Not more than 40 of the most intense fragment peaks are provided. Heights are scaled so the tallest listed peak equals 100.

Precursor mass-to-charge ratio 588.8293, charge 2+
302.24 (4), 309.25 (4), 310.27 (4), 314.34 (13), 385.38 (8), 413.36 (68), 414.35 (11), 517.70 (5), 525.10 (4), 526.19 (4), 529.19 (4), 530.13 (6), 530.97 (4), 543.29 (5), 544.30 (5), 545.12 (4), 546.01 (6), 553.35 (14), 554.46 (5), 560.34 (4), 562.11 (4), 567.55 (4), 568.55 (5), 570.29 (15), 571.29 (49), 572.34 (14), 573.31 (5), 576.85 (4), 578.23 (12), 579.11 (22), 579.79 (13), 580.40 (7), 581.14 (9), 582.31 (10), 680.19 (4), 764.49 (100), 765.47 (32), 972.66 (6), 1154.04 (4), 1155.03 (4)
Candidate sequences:
1. SLLVPSDFLSV (prob. 55%)
2. something else (prob. 45%)
Labelled peaks:
302.24 4 none
309.25 4 none
310.27 4 none
314.34 13 b3
385.38 8 a4
413.36 68 b4
414.35 11 b4 iso1
517.70 5 none
525.10 4 none
526.19 4 none
529.19 4 none
530.13 6 none
530.97 4 none
543.29 5 none
544.30 5 none
545.12 4 none
546.01 6 none
553.35 14 none
554.46 5 none
560.34 4 none
562.11 4 none
567.55 4 none
568.55 5 none
570.29 15 none
571.29 49 none
572.34 14 none
573.31 5 none
576.85 4 none
578.23 12 none
579.11 22 none
579.79 13 precursor-H2O^2
580.40 7 none
581.14 9 none
582.31 10 none
680.19 4 none
764.49 100 y7
765.47 32 y7 iso1
972.66 6 b9
1154.04 4 none
1155.03 4 none

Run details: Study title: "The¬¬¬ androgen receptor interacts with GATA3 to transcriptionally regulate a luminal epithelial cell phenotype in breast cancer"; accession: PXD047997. The sample under study is from Homo sapiens. Experimental condition: material: breast cancer cell line chromatin; extract: chromatin immunoprecipitation (RIME). Peptides were produced with trypsin as the protease. For these measurements the instrument was LTQ Orbitrap Velos and fragmentation was done by CID. The fragment scans are low resolution (about ±0.5 m/z).